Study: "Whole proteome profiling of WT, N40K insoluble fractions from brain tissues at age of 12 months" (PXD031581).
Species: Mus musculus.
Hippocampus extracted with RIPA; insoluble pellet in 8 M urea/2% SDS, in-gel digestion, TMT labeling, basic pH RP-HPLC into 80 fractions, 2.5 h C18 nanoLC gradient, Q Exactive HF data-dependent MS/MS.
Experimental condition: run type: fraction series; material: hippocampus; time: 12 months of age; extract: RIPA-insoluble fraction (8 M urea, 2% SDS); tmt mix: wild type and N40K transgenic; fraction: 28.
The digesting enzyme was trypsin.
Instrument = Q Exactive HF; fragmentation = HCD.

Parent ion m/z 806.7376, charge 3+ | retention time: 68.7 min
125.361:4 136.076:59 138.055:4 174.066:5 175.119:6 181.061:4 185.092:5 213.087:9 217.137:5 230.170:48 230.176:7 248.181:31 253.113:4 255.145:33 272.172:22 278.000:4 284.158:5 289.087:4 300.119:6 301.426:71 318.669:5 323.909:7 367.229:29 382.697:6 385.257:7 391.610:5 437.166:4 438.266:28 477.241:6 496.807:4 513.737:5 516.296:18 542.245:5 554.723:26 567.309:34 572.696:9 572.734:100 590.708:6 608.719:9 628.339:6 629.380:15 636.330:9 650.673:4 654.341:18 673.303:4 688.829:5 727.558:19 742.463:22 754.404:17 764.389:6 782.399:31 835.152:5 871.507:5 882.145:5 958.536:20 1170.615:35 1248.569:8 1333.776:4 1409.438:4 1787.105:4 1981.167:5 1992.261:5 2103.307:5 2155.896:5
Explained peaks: 175.119: y1 +R, 272.172: y2 +P, 385.257: y3 +L, 516.296: y4 +M, 629.380: y5 +L, 742.463: y6 +L, 871.507: y7 +E, 958.536: y8 +S, 1170.615: y10 +PD, 367.229: b1 +[TMT6plex]-H, 438.266: b2 +A, 567.309: b3 +E, 284.158: b3^2, 654.341: b4 +S, 782.399: b5 +Q, 1248.569: b9, 255.145: y2-17, 636.330: b4-18, 318.669: b4-18^2, 764.389: b5-18, 382.697: b5-18^2, 754.404: a5, 185.092: int. PD-28, 213.087: int. PD, 300.119: int. PDS, 542.245: int. PDSEL, 136.076: imm. Y, 230.170: whole tag
Rank 1: [TMT6plex]-HAESQYSSEPDSELLMLPR, probability 0.90
Explained intensity: 56%; Cleavages seen: 14 of 18; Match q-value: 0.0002; Species: Mus musculus